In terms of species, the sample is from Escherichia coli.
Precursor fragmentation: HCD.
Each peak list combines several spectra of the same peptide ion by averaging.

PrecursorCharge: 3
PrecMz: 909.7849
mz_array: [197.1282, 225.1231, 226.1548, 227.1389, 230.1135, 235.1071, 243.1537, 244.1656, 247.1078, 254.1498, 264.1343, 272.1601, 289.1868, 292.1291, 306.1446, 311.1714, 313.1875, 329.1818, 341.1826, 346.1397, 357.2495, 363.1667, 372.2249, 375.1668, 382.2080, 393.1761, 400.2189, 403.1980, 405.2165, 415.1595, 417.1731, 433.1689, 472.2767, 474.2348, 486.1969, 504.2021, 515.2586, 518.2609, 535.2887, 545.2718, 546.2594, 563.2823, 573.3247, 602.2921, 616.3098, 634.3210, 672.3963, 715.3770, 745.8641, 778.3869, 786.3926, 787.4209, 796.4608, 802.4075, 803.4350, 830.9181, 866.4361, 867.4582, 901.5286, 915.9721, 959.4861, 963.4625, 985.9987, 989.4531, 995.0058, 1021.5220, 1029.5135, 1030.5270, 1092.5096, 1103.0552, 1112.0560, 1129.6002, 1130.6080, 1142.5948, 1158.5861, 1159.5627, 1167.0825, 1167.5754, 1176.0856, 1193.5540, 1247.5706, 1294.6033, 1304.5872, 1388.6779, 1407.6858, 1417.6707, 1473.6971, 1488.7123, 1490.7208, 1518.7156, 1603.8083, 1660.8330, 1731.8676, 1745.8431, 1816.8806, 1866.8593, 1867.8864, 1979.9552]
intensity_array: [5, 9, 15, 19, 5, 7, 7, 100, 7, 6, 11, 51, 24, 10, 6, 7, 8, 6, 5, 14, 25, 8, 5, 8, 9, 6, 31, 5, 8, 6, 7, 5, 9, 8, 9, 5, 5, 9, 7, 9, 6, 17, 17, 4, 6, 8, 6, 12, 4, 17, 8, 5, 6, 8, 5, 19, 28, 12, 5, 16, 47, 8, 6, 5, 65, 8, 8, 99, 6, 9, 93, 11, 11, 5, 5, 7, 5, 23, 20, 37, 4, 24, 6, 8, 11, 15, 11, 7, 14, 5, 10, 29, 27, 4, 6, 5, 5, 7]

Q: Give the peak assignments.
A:
y2-H2O 226.1548
y2-NH3 227.1389
y2 244.1656
b3-H2O 254.1498
b3 272.1601
int. YAA 306.1446
int. ALQ 313.1875
y3 357.2495
int. QYA 363.1667
a4 372.2249
b4-H2O 382.2080
b4 400.2189
int. LQY 405.2165
y4 472.2767
a5 535.2887
b5-H2O 545.2718
b5-NH3 546.2594
b5 563.2823
y5 573.3247
b6-H2O 616.3098
b6 634.3210
y6 672.3963
y8 963.4625
y9 1092.5096
y10 1193.5540
y11 1294.6033
y12 1407.6858
b18 1867.8864

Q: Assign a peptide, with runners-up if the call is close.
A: SALQYAAS(+57.02)VAGLMITTECM(+57.02)VTDLPK (prob. 90%); alternatively SALQYAAS(+57.02)VAGLMITTE(+57.02)CMVTDLPK (prob. 10%)
Same sequence; the site is what is uncertain.

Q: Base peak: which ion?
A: For m/z 244.1656, the assignment is y2: the last 2 residues (PK), charge 1+.